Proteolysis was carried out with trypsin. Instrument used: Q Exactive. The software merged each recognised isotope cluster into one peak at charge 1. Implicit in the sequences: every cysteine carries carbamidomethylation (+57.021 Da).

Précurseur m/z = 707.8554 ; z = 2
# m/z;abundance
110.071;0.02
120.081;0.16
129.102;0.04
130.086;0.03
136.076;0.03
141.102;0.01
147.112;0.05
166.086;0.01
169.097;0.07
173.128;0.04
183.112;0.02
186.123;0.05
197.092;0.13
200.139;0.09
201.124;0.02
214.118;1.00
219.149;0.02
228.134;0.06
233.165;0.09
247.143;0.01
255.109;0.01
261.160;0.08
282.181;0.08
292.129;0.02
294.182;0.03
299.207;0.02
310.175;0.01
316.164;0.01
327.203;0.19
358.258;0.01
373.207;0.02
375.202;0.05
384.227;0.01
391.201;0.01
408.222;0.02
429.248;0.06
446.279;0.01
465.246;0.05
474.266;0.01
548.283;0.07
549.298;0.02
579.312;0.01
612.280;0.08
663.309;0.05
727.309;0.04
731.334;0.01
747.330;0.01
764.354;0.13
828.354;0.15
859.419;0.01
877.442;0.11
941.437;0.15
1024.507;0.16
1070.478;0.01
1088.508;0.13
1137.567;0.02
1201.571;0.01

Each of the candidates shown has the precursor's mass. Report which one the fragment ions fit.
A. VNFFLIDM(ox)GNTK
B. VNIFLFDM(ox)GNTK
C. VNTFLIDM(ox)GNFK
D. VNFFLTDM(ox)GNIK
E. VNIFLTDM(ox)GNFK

The answer is E, VNIFLTDM(ox)GNFK.

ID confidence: confident
Labelled peaks:
147.112 y_1 +K
294.182 y_2 +F
408.222 y_3 +N
465.246 y_4 +G
612.280 y_5 +M(ox)
727.309 y_6 +D
828.354 y_7 +T
941.437 y_8 +L
1088.508 y_9 +F
214.118 b_2 +VN
327.203 b_3 +I
474.266 b_4 +F
129.102 y_1-H2O
130.086 y_1-NH3
391.201 y_3-NH3
548.283 y_5-CH4SO
663.309 y_6-CH4SO
764.354 y_7-CH4SO
877.442 y_8-CH4SO
1024.507 y_9-CH4SO
197.092 b_2-NH3
310.175 b_3-NH3
186.123 a_2
299.207 a_3
446.279 a_4
200.139 internal NI-CO
228.134 internal NI
233.165 internal IF-CO
261.160 internal IF
375.202 internal NIF
120.081 Imm-F